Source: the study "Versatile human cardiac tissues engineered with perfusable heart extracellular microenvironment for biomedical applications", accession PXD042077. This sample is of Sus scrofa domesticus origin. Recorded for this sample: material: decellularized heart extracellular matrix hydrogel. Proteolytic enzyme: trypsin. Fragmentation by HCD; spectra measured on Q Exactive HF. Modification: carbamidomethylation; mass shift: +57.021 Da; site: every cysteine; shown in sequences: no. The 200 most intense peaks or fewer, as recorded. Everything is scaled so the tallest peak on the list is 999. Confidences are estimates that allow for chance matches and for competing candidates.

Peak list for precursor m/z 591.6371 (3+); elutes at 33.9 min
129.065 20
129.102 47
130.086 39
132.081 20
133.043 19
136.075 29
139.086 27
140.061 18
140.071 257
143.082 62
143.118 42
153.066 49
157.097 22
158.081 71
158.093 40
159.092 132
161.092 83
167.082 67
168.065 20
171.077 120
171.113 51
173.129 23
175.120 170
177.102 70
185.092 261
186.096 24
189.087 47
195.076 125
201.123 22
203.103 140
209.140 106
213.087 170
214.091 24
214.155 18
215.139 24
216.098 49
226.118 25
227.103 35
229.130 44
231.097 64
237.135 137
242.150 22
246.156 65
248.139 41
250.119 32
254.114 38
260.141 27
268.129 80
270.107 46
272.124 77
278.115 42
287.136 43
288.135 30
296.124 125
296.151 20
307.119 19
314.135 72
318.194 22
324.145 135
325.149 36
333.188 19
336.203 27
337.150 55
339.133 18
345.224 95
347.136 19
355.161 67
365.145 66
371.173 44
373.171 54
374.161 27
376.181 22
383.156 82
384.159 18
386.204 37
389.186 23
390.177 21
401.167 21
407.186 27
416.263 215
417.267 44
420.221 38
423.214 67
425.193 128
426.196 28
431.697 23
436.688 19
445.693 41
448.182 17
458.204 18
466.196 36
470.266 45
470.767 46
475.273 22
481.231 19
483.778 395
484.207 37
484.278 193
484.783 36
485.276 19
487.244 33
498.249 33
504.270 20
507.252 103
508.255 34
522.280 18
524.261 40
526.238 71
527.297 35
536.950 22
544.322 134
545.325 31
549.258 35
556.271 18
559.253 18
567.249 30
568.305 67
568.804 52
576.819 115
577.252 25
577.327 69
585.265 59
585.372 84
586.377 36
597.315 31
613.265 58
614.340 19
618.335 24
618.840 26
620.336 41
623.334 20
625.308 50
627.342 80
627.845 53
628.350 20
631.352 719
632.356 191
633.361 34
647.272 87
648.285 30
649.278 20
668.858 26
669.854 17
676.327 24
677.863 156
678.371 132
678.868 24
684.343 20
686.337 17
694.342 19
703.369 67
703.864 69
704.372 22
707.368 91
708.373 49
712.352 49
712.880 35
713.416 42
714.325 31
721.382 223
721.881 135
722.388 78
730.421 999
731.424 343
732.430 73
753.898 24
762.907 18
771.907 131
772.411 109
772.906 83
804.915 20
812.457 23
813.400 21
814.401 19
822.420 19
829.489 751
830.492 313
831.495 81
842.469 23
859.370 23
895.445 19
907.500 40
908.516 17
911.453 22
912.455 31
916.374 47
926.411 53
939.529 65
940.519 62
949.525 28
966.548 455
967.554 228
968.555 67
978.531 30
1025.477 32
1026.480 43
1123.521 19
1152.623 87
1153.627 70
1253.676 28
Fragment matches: [(143.118, "int AV-CO"), (158.093, "y1-NH3"), (159.092, "imm(W)"), (161.092, "int TS-CO"), (171.077, "int TS-H2O"), (171.113, "int AV"), (175.120, "y1"), (189.087, "int TS"), (203.103, "a2"), (209.140, "int HV-CO"), (213.087, "b2-H2O"), (214.091, "b2-H2O iso1"), (216.098, "int SQ"), (229.130, "y2-NH3"), (231.097, "b2"), (237.135, "int HV"), (242.150, "int AVA"), (246.156, "y2"), (260.141, "int TW-CO"), (287.136, "int SQA"), (288.135, "int TW"), (296.151, "int WH-CO"), (314.135, "b3-H2O"), (324.145, "int WH"), (325.149, "int WH iso1"), (336.203, "int HVV"), (345.224, "y3"), (386.204, "int VSQA"), (401.167, "b4-H2O"), (407.186, "int TWH-H2O"), (416.263, "y4"), (417.267, "y4 iso1"), (423.214, "int WHV"), (425.193, "int TWH"), (426.196, "int TWH iso1"), (483.778, "y9++"), (484.278, "y9++ iso1"), (484.783, "y9++ iso2"), (522.280, "int WHVV"), (524.261, "int TWHV"), (526.238, "int TTWH"), (527.297, "y5-NH3"), (544.322, "y5"), (545.325, "y5 iso1"), (568.305, "y10-NH3++"), (568.804, "y10-NH3++ iso1"), (576.819, "y10++"), (618.335, "y11-H2O++"), (618.840, "y11-H2O++ iso1"), (627.342, "y11++"), (627.845, "y11++ iso1"), (628.350, "y11++ iso2"), (631.352, "y6"), (632.356, "y6 iso1"), (633.361, "y6 iso2"), (668.858, "y12-H2O++"), (677.863, "y12++"), (678.371, "y12++ iso1"), (678.868, "y12++ iso2"), (721.382, "y13++"), (721.881, "y13++ iso1"), (722.388, "y13++ iso2"), (730.421, "y7"), (731.424, "y7 iso1"), (732.430, "y7 iso2"), (762.907, "y14-H2O++"), (771.907, "y14++"), (772.411, "y14++ iso1"), (812.457, "y8-NH3"), (829.489, "y8"), (830.492, "y8 iso1"), (831.495, "y8 iso2"), (949.525, "y9-NH3"), (966.548, "y9"), (967.554, "y9 iso1"), (968.555, "y9 iso2"), (1025.477, "b9-H2O"), (1152.623, "y10"), (1153.627, "y10 iso1"), (1253.676, "y11")]
Top hit: ETTSTTWHVVSQAVAR
Match probability: 99%
PTMs: none | Formula: C76H121N23O26 | Calculated monoisotopic mass: 1771.8853 Da | Mass error: +2.3 ppm | Intensity explained: 65% | Backbone bonds with an ion: 14 of 15